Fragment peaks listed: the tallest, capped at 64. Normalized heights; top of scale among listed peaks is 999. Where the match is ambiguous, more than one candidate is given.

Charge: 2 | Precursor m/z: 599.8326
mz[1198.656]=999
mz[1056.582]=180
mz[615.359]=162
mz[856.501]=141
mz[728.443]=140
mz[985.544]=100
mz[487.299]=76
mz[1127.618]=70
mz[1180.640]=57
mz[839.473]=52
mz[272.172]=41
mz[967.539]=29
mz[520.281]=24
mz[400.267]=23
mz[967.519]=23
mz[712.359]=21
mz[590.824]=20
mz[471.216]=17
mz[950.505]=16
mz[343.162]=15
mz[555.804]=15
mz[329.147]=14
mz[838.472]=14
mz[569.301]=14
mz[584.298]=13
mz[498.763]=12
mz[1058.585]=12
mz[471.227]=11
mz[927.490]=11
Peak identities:
- 272.17: y2 +PR
- 400.27: y3 +K
- 487.30: y4 +S
- 615.36: y5 +Q
- 728.44: y6 +L
- 856.50: y7 +Q
- 985.54: y8 +E
- 1056.58: y9 +A
- 1127.62: y10 +A
- 343.16: b4
- 471.22: b5 +Q
- 712.36: b7 +LQ
- 927.49: b9 +SK
- 839.47: y7-NH3
- 967.54: y8-H2O
- 520.28: y9-NH3^2
- 555.80: y10-NH3^2
- 590.82: precursor-H2O^2
- 1198.66: precursor
- 329.15: int(AEQ)
Best candidate: AAAEQLQSKPR
Confidence: 0.99
Could also be: none
Error: +3.4 ppm; Matched intensity: 93%

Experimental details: Cleaved with trypsin. Instrument of acquisition: timsTOF HT.